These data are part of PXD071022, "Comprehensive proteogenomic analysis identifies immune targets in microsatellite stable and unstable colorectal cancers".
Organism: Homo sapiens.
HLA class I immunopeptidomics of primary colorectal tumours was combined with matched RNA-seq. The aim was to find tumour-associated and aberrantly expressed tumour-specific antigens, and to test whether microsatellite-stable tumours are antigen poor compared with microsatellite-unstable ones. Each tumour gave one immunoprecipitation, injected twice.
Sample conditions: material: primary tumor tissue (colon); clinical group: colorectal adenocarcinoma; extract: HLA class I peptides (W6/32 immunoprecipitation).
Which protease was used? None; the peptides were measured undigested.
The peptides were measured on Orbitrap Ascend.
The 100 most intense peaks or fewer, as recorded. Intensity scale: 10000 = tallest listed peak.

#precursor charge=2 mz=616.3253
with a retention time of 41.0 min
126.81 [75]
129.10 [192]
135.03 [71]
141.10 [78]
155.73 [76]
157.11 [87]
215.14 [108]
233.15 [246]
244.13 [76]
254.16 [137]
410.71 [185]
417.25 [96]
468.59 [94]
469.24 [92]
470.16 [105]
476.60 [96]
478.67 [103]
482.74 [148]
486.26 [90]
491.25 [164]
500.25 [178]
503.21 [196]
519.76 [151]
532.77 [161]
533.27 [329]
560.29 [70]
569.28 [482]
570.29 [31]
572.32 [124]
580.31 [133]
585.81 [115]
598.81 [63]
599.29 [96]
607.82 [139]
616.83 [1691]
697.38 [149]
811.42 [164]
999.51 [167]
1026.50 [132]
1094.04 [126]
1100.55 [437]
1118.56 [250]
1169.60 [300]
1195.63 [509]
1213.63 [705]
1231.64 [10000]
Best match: RPWEKNSTTL
Match confidence: 0.90
Mods: none
Molecular formula: C54H86N16O17
Mass error: +0.3 ppm
Cleavages seen: 6 of 9
Protein's organism: Homo sapiens
Explained peaks:
ion	m/z
y2-H2O	215.14
y2	233.15
b2	254.16
b8-H2O^2	491.25
b8^2	500.25
b4	569.28
b4 iso1	570.29
b5	697.38
b6	811.42
b8	999.51
b9	1100.55
precursor	1231.64